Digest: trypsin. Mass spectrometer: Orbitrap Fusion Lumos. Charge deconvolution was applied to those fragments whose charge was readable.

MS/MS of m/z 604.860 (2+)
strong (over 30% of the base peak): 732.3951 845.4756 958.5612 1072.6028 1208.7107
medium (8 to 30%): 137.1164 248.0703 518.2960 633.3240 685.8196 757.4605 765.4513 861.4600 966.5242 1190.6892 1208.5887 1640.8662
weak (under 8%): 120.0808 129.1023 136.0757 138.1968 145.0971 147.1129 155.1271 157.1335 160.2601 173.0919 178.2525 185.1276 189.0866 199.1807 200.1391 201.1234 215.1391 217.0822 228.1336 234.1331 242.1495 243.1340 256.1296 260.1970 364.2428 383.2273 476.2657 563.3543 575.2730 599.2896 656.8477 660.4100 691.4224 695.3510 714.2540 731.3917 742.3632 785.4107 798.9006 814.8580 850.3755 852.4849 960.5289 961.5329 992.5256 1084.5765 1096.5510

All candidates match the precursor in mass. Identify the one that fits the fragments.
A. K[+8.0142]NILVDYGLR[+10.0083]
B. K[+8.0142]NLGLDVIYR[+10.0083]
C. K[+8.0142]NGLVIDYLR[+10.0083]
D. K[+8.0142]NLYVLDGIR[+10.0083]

K[+8.0142]NILVDYGLR[+10.0083], listed as A. The b and y ions that match come to 9 for A, 5 for B, 3 for C and 5 for D.

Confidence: high
Identified fragments:
mz,ion
136.08,immonium Y
185.13,y1
234.13,b2-NH3
364.24,b3
518.30,y4
633.32,y5
691.42,b6
732.40,y6
845.48,y7
958.56,y8
1072.60,y9
1208.71,prec